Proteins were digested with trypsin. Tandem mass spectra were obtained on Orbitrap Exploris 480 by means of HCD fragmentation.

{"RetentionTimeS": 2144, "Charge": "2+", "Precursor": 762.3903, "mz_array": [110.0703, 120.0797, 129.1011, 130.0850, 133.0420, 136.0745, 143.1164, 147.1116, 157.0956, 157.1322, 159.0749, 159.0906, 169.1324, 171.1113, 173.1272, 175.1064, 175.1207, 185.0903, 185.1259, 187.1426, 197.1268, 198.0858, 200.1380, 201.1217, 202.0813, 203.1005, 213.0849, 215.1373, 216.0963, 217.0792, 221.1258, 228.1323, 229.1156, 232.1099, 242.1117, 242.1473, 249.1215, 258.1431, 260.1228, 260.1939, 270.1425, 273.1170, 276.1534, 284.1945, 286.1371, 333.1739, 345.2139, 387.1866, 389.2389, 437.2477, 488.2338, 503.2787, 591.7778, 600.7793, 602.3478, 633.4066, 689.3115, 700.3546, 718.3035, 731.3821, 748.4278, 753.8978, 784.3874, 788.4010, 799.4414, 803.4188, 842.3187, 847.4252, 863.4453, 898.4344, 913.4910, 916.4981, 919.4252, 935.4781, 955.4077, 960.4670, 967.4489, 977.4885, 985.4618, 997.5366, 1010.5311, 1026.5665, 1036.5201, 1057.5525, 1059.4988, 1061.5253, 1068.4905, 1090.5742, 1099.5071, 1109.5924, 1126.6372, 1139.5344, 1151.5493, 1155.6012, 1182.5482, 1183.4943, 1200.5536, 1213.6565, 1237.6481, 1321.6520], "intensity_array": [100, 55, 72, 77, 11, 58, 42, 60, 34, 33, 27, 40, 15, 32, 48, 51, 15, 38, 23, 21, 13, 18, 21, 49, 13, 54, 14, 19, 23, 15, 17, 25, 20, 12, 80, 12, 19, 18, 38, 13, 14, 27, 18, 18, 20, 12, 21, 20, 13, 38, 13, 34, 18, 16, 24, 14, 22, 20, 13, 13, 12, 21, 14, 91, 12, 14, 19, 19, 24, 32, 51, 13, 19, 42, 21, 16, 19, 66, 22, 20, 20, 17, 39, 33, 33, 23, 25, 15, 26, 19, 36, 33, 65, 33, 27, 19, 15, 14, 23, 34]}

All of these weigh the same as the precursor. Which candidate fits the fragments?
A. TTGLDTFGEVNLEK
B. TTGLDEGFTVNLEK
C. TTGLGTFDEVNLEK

Answer: A (TTGLDTFGEVNLEK).

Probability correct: 90%
Ion assignments: imm(F) = 120.08 | y(1)-H2O = 129.10 | y(1)-NH3 = 130.09 | y(1) = 147.11 | a(2) = 175.11 | b(2)-H2O = 185.09 | b(2) = 203.10 | b(3)-H2O = 242.11 | y(2)-H2O = 258.14 | b(3) = 260.12 | y(2) = 276.15 | int. GLD = 286.14 | int. TGLD = 387.19 | y(3) = 389.24 | b(5) = 488.23 | y(4) = 503.28 | y(5) = 602.35 | y(6) = 731.38 | y(7) = 788.40 | y(8) = 935.48 | y(9) = 1036.52 | y(10) = 1151.55 | y(12) = 1321.65